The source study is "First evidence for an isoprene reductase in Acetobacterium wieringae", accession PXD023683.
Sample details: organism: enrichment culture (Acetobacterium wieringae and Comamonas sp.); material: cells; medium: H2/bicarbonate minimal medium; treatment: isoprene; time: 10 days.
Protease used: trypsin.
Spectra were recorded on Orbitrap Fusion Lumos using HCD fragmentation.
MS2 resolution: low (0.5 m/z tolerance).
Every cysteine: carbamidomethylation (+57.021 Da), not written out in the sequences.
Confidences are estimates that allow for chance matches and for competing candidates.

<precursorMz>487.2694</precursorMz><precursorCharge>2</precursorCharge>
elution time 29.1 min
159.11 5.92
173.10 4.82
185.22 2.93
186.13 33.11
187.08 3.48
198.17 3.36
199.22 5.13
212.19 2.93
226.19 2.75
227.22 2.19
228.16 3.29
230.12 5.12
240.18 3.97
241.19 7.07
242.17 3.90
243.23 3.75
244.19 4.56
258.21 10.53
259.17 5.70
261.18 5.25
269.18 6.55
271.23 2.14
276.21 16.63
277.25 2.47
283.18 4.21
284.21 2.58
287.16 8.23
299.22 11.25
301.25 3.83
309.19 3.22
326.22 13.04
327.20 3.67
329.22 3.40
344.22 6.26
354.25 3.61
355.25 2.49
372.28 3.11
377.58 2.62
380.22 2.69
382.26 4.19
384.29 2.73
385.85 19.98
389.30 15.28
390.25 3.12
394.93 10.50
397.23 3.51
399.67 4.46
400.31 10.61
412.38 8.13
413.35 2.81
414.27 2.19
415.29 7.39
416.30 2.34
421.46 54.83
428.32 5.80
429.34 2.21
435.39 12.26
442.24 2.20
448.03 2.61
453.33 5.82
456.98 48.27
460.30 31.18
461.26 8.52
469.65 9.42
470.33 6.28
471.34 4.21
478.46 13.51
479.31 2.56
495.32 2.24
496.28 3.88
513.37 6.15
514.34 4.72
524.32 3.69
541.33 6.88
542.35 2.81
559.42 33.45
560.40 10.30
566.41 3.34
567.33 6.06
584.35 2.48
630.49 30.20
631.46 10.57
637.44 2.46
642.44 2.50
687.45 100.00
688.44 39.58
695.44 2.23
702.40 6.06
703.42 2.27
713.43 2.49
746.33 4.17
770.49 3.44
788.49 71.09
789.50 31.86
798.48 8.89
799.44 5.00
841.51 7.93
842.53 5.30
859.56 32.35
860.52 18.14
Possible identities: {"[+43.0058]-AATGAVAIEK": "80%"}
Matched peaks:
- b2, 186.13
- y2-18, 258.21
- b3-18, 269.18
- y2, 276.21
- b3, 287.16
- b4-18, 326.22
- b4, 344.22
- y3-17, 372.28
- y8-18^2, 385.85
- y3, 389.30
- y3+i, 390.25
- y8^2, 394.93
- b5-18, 397.23
- b5, 415.29
- b5+i, 416.30
- y4, 460.30
- y4+i, 461.26
- p-18^2, 478.46
- b6-18, 496.28
- y5, 559.42
- y5+i, 560.40
- b7-18, 567.33
- y6, 630.49
- y6+i, 631.46
- y7, 687.45
- y7+i, 688.44
- y8-18, 770.49
- y8, 788.49
- y8+i, 789.50
- y9-18, 841.51
- y9, 859.56
- y9+i, 860.52